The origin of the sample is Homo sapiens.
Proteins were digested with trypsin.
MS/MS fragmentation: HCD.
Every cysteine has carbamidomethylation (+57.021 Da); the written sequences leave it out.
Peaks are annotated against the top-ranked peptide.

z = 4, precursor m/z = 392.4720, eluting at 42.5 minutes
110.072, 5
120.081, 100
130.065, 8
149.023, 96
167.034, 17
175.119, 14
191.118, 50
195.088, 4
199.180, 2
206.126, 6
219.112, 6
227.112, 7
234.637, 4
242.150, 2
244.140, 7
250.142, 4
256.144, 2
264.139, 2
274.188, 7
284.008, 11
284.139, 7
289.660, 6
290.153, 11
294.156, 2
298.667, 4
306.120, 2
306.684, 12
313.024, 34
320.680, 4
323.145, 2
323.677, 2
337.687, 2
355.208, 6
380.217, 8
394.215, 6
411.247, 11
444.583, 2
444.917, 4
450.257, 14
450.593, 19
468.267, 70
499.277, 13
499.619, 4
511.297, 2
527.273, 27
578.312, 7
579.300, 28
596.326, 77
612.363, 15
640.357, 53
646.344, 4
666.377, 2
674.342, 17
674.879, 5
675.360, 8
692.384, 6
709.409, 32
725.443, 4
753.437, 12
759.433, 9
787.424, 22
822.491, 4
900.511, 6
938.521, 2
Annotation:
mz,ion
175.119,y(1) +R
274.188,y(2) +V
411.247,y(3) +H
206.126,y(3)++
468.267,y(4) +G
234.637,y(4)++
596.326,y(5) +Q
298.667,y(5)++
709.409,y(6) +L
355.208,y(6)++
822.491,y(7) +L
674.879,y(11)++
450.257,y(11)+++
499.277,y(12)+++ +F
219.112,b(2) +AF
394.215,y(3)-NH3
579.300,y(5)-NH3
290.153,y(5)-NH3++
692.384,y(6)-NH3
191.118,a(2)
195.088,internal GH
242.150,internal LQ
244.140,internal SR
256.144,internal PW-CO
284.139,internal PW
294.156,internal GHV
323.145,internal QGH
527.273,internal SRPW
110.072,immonium H
120.081,immonium F
450.593,y(11)+++ 13C
Best match: AFSRPWLLQGHVR [almost certain]
Monoisotopic mass: 1565.8579 Da; Explained intensity: 58%; Backbone bonds with an ion: 9 of 12; Measured neutral mass: 1565.859 Da; Order not fixed by the main ion series: S3-W6